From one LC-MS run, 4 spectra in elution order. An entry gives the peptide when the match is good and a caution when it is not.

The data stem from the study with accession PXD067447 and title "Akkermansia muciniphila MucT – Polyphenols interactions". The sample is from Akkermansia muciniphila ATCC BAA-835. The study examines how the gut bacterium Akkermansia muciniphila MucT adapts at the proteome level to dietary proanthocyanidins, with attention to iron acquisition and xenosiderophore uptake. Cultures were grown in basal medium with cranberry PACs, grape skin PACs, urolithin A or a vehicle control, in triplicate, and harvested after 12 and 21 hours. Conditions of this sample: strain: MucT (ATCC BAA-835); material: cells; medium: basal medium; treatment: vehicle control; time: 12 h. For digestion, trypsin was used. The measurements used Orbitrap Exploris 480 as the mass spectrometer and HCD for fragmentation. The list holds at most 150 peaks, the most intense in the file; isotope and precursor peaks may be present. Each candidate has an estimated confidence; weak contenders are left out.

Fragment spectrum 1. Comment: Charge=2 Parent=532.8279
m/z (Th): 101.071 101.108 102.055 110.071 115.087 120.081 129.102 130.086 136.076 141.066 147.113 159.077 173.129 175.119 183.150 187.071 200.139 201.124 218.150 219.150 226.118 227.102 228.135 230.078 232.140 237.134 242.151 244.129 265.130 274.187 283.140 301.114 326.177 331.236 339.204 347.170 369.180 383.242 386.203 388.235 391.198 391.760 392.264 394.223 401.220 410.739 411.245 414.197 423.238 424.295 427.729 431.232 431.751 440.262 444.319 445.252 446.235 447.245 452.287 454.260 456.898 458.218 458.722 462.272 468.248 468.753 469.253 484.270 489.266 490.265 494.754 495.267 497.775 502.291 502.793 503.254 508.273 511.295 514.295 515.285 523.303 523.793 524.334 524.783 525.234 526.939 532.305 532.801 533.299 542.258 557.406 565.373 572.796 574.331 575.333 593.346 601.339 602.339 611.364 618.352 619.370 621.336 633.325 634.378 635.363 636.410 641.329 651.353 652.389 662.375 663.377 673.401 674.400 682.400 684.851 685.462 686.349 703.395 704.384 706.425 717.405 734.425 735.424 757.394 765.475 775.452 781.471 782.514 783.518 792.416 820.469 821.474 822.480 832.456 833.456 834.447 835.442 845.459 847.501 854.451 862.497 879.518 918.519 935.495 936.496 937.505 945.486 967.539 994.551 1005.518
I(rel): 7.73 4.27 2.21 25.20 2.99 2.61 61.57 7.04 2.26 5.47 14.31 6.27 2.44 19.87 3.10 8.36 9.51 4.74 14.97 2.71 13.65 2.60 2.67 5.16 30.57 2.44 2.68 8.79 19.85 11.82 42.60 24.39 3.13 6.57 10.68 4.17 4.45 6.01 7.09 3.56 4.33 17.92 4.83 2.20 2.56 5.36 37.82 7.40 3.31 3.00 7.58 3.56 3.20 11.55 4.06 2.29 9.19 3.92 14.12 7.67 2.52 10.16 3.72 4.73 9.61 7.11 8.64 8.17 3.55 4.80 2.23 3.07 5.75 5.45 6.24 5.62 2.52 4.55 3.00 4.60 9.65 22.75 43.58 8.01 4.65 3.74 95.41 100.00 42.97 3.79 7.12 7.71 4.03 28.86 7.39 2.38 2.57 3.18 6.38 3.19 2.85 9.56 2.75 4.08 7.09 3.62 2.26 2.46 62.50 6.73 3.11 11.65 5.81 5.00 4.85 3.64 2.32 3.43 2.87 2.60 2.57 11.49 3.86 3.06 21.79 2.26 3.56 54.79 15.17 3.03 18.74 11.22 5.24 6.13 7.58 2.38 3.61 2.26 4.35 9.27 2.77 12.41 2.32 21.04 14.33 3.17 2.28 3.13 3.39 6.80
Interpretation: N[-17.0265]GKPQLIIAK (75%) or none of these (25%)
Identified fragments: 101.071 is imm Q | 101.108 is imm K | 129.102 is y1-18 | 130.086 is y1-17 | 147.113 is y1 | 200.139 is y2-18 | 201.124 is y2-17 | 218.150 is y2 | 265.130 is b3-18 | 283.140 is b3 | 331.236 is y3 | 339.204 is int PQL | 391.760 is y7^2 | 392.264 is y7^2 M+1 | 444.319 is y4 | 452.287 is int PQLI | 557.406 is y5 | 565.373 is int PQLII | 621.336 is b6 | 636.410 is int PQLIIA | 685.462 is y6 | 706.425 is a7 | 734.425 is b7 | 735.424 is b7 M+1 | 782.514 is y7 | 783.518 is y7 M+1 | 847.501 is b8

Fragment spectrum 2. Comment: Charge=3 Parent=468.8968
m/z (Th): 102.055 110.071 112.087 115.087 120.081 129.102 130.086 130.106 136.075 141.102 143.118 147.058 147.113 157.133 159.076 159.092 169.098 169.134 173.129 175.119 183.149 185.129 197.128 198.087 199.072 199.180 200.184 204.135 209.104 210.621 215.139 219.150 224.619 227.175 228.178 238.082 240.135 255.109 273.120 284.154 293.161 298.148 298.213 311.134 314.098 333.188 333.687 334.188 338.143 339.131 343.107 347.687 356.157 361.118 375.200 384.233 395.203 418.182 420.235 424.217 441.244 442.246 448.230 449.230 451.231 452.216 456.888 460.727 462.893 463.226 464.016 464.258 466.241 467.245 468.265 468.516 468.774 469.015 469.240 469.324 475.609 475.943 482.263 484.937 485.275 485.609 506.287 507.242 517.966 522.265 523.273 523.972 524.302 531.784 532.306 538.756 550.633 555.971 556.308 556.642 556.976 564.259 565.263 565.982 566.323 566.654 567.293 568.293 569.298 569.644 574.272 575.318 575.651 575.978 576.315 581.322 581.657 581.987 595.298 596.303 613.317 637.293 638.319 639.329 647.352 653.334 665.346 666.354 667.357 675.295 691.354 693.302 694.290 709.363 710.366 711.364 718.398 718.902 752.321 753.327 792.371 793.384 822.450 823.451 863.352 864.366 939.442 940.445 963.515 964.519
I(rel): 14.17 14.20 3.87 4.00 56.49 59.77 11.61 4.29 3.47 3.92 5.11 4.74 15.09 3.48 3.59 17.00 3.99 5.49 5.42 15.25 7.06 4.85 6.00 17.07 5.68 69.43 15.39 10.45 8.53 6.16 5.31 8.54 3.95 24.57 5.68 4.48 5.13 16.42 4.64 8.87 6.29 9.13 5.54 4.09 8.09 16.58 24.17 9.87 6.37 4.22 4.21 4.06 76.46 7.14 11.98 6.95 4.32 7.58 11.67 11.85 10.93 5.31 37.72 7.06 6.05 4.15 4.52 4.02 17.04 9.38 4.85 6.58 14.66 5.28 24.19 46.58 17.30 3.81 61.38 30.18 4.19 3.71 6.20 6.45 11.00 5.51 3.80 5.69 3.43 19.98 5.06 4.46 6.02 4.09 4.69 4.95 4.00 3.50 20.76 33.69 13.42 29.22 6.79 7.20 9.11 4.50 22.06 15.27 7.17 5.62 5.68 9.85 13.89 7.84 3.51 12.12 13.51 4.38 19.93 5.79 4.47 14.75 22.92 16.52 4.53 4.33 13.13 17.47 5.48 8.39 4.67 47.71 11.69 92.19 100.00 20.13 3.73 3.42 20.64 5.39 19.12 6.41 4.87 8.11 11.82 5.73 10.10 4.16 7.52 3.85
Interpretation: EKAHFVEGC[+71.0371]WK (90%)
Identified fragments: 102.055 is a1 | 110.071 is imm H | 120.081 is imm F | 129.102 is y1-18 | 130.086 is y1-17 | 130.106 is y1-18 M+1 | 147.113 is y1 | 159.092 is imm W | 224.619 is b4-18^2 | 240.135 is b2-18 | 333.188 is y2 | 343.107 is int EGC[+71.0371]-18 | 347.687 is b6-18^2 | 361.118 is int EGC[+71.0371] | 448.230 is b4-18 | 449.230 is b4-18 M+1 | 462.893 is precursor-18^3 | 463.226 is precursor-18^3 M+1 | 466.241 is b4 | 467.245 is b4 M+1 | 507.242 is y3 | 538.756 is y8^2 | 564.259 is y4 | 565.263 is y4 M+1 | 574.272 is y9^2 | 595.298 is b5-18 | 596.303 is b5-18 M+1 | 613.317 is b5 | 638.319 is y10^2 | 675.295 is y5-18 | 693.302 is y5 | 792.371 is y6 | 939.442 is y7 | 940.445 is y7 M+1

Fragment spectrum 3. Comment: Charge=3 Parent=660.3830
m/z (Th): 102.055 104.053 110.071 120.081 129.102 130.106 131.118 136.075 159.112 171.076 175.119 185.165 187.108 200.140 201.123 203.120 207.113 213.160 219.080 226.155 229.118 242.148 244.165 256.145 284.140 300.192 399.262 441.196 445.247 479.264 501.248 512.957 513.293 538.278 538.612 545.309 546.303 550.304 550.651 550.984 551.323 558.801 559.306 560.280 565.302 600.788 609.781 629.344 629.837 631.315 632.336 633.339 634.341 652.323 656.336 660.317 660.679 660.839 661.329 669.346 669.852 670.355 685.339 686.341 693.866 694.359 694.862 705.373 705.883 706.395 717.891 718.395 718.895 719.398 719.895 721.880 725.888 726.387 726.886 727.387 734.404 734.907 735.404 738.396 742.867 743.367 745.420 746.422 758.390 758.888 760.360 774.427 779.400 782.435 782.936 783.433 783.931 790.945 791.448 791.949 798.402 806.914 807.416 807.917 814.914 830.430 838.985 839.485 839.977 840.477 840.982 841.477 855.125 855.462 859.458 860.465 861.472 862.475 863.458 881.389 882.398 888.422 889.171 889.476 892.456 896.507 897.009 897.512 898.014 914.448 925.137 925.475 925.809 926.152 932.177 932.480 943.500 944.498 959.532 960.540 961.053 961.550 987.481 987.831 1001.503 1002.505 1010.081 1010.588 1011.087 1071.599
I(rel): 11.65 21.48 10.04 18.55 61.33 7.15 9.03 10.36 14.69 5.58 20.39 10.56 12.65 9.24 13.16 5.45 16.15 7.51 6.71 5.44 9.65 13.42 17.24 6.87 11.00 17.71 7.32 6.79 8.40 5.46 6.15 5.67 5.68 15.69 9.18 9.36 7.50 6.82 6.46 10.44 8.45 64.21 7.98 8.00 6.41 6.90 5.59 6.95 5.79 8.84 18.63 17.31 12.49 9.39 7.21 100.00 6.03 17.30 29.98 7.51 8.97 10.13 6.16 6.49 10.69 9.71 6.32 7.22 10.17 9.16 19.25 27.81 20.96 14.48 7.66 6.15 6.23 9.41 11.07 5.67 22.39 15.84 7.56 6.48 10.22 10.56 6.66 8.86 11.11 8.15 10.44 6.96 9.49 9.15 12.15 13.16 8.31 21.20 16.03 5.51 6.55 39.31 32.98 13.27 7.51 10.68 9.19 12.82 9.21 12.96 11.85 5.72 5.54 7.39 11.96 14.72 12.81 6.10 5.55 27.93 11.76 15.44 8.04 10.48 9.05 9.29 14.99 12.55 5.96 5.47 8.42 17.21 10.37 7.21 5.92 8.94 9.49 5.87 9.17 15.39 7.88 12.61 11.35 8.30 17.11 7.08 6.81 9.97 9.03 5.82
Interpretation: SVIVIGPELKLNQC[+71.0371]GLPK (70%) or none of these (30%)
Identified fragments: 102.055 is imm E | 129.102 is y1-18 | 130.106 is y1-18 M+1 | 159.112 is a2 | 187.108 is b2 | 226.155 is y2-18 | 244.165 is y2 | 300.192 is b3 | 399.262 is b4 | 705.883 is y12^2 | 725.888 is y13-17^2 | 726.387 is y13-17^2 M+1 | 726.886 is y13-17^2 M+2 | 727.387 is y13-17^2 M+3 | 734.404 is y13^2 | 734.907 is y13^2 M+1 | 735.404 is y13^2 M+2 | 774.427 is b14-18^2 | 782.435 is y14-17^2 | 782.936 is y14-17^2 M+1 | 783.433 is b14^2 | 783.931 is b14^2 M+1 | 790.945 is y14^2 | 791.448 is y14^2 M+1 | 791.949 is y14^2 M+2 | 830.430 is y7 | 840.477 is y15^2 | 840.982 is y15^2 M+1 | 841.477 is y15^2 M+2 | 897.009 is y16^2 | 897.512 is y16^2 M+1 | 898.014 is y16^2 M+2 | 943.500 is y8 | 944.498 is y8 M+1 | 1071.599 is y9

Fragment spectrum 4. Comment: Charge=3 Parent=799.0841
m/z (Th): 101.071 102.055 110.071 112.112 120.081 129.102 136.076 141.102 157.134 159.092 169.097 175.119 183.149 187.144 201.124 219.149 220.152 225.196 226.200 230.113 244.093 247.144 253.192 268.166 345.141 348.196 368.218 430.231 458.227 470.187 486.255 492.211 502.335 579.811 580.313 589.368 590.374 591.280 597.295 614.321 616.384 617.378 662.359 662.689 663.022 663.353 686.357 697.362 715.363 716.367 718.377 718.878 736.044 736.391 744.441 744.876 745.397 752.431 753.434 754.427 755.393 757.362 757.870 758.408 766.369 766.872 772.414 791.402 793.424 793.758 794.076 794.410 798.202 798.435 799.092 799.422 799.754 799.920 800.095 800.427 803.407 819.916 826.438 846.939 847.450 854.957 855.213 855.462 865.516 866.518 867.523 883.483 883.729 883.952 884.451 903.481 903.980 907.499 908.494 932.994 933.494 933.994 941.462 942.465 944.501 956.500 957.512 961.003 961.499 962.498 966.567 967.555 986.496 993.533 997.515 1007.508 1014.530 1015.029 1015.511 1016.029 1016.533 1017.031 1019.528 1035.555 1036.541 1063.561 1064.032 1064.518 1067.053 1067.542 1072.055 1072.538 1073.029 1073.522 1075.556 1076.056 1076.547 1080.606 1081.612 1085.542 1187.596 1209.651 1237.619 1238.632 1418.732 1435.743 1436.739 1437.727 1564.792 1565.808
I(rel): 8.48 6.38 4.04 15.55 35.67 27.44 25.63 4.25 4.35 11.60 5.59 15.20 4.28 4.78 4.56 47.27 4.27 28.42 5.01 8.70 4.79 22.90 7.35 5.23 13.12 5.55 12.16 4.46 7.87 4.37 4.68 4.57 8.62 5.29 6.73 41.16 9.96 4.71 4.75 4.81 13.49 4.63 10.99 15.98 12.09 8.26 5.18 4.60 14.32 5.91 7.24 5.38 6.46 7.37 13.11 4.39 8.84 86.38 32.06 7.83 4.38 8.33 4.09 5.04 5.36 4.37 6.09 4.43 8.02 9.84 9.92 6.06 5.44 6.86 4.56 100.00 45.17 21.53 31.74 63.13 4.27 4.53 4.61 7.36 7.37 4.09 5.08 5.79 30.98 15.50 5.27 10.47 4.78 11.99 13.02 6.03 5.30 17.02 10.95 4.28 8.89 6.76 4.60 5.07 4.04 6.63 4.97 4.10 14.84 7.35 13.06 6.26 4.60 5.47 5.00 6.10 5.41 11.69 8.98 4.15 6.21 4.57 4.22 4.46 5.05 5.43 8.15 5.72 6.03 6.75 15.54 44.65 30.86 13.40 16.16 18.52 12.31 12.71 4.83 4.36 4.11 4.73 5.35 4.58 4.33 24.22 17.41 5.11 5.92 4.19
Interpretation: [+26.0157]-LLDYVKREDMAQYQSLIQR (40%) or none of these (60%)
Identified fragments: 101.071 is imm Q | 102.055 is imm E | 112.112 is a1 | 136.076 is imm Y | 175.119 is y1 | 225.196 is a2 | 226.200 is a2 M+1 | 253.192 is b2 | 368.218 is b3 | 579.811 is b9^2 | 580.313 is b9^2 M+1 | 616.384 is y5 | 744.441 is y6 | 744.876 is b12^2 | 793.424 is precursor-17^3 | 793.758 is precursor-17^3 M+1 | 799.092 is precursor^3 | 907.499 is y7 | 908.494 is y7 M+1 | 932.994 is y15^2 | 933.494 is y15^2 M+1 | 933.994 is y15^2 M+2 | 1014.530 is y16^2 | 1015.029 is y16^2 M+1 | 1035.555 is y8 | 1072.055 is y17^2 | 1237.619 is y10 | 1238.632 is y10 M+1